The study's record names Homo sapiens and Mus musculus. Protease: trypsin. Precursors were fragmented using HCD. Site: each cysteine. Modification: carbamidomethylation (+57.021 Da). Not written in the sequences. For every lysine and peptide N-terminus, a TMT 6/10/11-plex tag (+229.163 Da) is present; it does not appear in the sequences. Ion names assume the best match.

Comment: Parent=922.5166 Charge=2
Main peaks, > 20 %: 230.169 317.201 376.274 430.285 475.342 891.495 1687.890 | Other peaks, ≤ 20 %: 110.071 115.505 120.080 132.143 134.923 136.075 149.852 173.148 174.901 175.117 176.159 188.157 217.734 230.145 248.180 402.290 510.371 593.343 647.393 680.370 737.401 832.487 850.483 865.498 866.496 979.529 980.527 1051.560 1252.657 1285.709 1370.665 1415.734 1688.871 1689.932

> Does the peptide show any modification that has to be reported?
None to report.

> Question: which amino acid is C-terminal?
K, that is, lysine.

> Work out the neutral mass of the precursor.
Using (m/z − 1.00728) × 2, the mass is 1843.019 Da.

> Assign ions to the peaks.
{"376.274": "y1", "475.342": "y2", "647.393": "y4", "865.498": "y6", "317.201": "b1", "430.285": "b2", "593.343": "b3", "737.401": "b5", "850.483": "b6", "979.529": "b7", "402.290": "a2", "120.080": "F immonium", "136.075": "Y immonium", "230.169": "whole tag", "866.496": "y6 iso1"}

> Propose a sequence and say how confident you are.
SIYSGLEAFGDVK, 99%